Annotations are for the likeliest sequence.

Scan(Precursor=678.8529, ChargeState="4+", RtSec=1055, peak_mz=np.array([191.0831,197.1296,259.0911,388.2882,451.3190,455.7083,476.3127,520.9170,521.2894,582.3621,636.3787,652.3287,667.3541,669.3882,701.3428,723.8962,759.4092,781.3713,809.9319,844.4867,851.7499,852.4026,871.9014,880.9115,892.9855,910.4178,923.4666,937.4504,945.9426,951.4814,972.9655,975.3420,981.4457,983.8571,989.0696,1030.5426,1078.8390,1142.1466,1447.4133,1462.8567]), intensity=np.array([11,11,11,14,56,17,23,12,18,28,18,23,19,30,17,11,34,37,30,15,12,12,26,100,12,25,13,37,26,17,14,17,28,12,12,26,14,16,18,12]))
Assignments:
451.3190	y1+
521.2894	b2+
582.3621	y2+
652.3287	b3+
667.3541	y9++
669.3882	y3+
723.8962	y10++
759.4092	y11++
781.3713	b4+
809.9319	y12++
892.9855	y14-H2O++
910.4178	b5+
981.4457	b6+
ID: [+304.2071]-SEMEEALTAITEELAVSMK[+304.2071] and a sodium ion in place of a proton (+21.982 Da), position not fixed by the fragments
Probability: 0.90
Species: Homo sapiens
Measured neutral mass: 2711.382 Da

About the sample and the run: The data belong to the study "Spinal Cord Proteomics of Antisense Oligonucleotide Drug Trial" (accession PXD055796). The sample was prepared from Homo sapiens. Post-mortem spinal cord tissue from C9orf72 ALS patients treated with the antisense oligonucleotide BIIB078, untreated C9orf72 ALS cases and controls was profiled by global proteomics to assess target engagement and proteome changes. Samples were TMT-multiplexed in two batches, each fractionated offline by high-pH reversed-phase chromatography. Sample conditions: run type: fraction series; material: spinal cord tissue; extract: high-pH reversed-phase peptide fraction; fraction: 86. The proteins were cleaved with trypsin. Note that the data were acquired on Orbitrap Astral with HCD fragmentation.